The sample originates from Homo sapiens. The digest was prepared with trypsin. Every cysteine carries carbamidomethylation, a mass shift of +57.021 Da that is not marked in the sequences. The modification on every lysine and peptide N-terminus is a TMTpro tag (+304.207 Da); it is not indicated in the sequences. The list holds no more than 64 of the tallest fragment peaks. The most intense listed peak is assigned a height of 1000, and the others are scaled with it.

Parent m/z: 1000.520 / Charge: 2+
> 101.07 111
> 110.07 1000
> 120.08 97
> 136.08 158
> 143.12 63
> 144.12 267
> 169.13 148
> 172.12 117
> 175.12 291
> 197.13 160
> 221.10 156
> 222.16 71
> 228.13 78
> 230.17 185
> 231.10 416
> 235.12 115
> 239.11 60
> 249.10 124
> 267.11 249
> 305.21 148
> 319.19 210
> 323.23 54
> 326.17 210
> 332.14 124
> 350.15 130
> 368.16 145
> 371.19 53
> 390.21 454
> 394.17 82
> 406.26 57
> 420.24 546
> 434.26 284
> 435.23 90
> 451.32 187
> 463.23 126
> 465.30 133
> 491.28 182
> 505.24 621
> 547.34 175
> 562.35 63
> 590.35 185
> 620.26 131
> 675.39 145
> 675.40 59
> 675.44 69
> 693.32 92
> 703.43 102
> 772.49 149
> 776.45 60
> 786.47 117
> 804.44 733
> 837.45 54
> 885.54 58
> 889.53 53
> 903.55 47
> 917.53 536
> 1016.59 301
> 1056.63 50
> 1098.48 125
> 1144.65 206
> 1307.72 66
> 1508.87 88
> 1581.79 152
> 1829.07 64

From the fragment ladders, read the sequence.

Precursor: m/z 1000.520; charge: 2+; neutral mass: 1999.025 Da.

y series, reading in from the C-terminus, initial value water plus a proton (19.018):
y2 231.10: +212.08 = possibly D + P (order not shown)
y3 368.16: +137.06 = H
y? 693.32: +325.16 = a gap of unknown composition
From the last y ion to the whole peptide (MH+): 1306.71 = a gap of unknown composition

b ions in order from the N-terminus, measured from a proton (1.007):
b1 434.26: +433.25 = E with the terminal +304.21
b2 547.34: +113.08 = L/I
b3 675.40: +128.06 = Q
b4 804.44: +129.04 = E
b5 917.53: +113.09 = L/I
b6 1016.59: +99.06 = V
b7 1144.65: +128.06 = Q
b8 1307.72: +163.07 = Y

So far the sequence reads ELQELVQY(325.16 Da)H(212.08 Da), with masses in place of the unread parts. L is written for L/I.

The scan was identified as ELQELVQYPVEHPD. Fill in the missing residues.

325.16 = PVE (calculated 325.164)
212.08 = PD (calculated 212.080)
Peptide mass: 1999.022 Da (calculated).

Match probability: 99%
Fragment assignments: 101.07 is imm(Q); 110.07 is imm(H); 136.08 is imm(Y); 231.10 is y2; 305.21 is whole tag; 326.17 is int PVE; 350.15 is y3-H2O; 368.16 is y3; 371.19 is int LQE; 406.26 is a1; 434.26 is b1; 463.23 is int PVEH; 547.34 is b2; 675.40 is b3; 693.32 is y6; 776.45 is a4; 804.44 is b4; 889.53 is a5; 917.53 is b5; 1016.59 is b6; 1144.65 is b7; 1307.72 is b8